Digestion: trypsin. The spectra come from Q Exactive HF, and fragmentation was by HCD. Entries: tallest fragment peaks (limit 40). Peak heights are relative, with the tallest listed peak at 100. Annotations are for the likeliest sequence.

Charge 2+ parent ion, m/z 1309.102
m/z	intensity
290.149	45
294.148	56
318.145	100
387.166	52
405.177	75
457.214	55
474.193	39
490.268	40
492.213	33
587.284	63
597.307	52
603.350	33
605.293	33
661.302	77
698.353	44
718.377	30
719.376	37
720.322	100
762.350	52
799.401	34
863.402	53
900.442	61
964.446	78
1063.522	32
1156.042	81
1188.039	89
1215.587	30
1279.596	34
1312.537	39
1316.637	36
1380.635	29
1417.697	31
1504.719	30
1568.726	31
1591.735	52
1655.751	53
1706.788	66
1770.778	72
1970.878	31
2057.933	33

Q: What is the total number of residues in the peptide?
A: Residues: 24.

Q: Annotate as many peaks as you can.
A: 318.15: internal-PGY, 1188.04: y22++, 1156.04: y22-CH4SO++, 964.45: y8, 661.30: y5, 405.18: internal-PGYS, 1770.78: y16, 1706.79: y16-CH4SO, 900.44: y8-CH4SO, 294.15: y2, 457.21: y3, 1655.75: y15, 863.40: y7, 597.31: y5-CH4SO, 762.35: y6, 698.35: y6-CH4SO, 1316.64: y12-CH4SO, 1279.60: y11, 799.40: y7-CH4SO, 492.21: internal-PGYSS, 2057.93: y19, 605.29: internal-PGYSSI, 1063.52: y9, 1970.88: y18, 1417.70: y13-CH4SO, 1568.73: y14, 1215.59: y11-CH4SO, 1504.72: y14-CH4SO, 1380.64: y12

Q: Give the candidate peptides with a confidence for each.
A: IEPGYSSIDSSTTTDVTTTGFYM(ox)K [0.99]

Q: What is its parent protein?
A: CUB_2 domain-containing protein (irg-8, H2L0Q1, Caenorhabditis elegans), residues 235 to 258 (not unique: other genes encoding it, 1).